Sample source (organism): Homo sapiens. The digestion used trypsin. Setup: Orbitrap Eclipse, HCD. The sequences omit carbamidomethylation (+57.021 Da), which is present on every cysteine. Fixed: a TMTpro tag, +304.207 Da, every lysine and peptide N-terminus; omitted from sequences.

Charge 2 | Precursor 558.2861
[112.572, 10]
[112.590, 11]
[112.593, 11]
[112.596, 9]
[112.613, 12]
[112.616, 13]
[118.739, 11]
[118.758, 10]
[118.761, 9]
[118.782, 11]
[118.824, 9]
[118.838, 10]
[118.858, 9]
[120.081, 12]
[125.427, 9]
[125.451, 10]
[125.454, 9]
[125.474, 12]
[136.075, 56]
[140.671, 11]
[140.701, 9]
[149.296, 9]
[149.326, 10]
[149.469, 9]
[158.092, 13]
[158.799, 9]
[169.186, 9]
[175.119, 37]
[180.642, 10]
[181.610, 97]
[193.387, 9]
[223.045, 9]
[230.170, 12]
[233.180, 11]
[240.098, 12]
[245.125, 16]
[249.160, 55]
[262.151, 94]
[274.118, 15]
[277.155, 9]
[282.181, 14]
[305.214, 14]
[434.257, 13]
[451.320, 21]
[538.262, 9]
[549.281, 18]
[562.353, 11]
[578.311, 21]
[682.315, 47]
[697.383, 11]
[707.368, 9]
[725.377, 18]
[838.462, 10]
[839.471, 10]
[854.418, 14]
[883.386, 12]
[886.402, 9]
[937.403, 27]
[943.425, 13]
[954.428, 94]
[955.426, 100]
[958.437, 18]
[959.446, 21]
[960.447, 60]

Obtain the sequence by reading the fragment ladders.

The precursor m/z of 558.2861 at charge 2+ translates to a neutral mass of 1114.558 Da.

y ladder as read from the C-terminus, with water plus a proton (19.018) as the base:
y1 175.119: +156.101 = R
y2 262.151: +87.032 = S
y4 538.262: +276.111 = a mass that would fit E + F
y6 682.315: +144.053 = a mass that would fit G + S
MH+ exceeds the last y ion by 433.25, corresponding to E with the terminal +304.21

b ions read from the N-terminal end; the starting point is a proton (1.007):
b1 434.257: +433.250 = E with the terminal +304.21
b3 578.311: +144.054 = a mass that would fit G + S
b4 725.377: +147.066 = F
b5 854.418: +129.041 = E
Beyond the last b ion, up to the whole peptide (MH+, less water): 243.14 = a mass that would fit R + S

These singly charged ions give only part of the sequence: E<gap 144.054>FESR.

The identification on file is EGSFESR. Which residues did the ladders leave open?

GS accounts for the 144.054 gap (calc. 144.053).
The whole peptide comes to 1114.558 Da, against 1114.558 measured.

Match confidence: high, 95%
Peak identities:
| m/z | ion |
|---|---|
| 120.081 | F immonium |
| 158.092 | y1-NH3+ |
| 175.119 | y1+ |
| 245.125 | y2-NH3+ |
| 262.151 | y2+ |
| 305.214 | whole tag |
| 434.257 | b1+ |
| 538.262 | y4+ |
| 549.281 | precursor-H2O++ |
| 578.311 | b3+ |
| 682.315 | y6+ |
| 697.383 | a4+ |
| 707.368 | b4-H2O+ |
| 725.377 | b4+ |
| 854.418 | b5+ |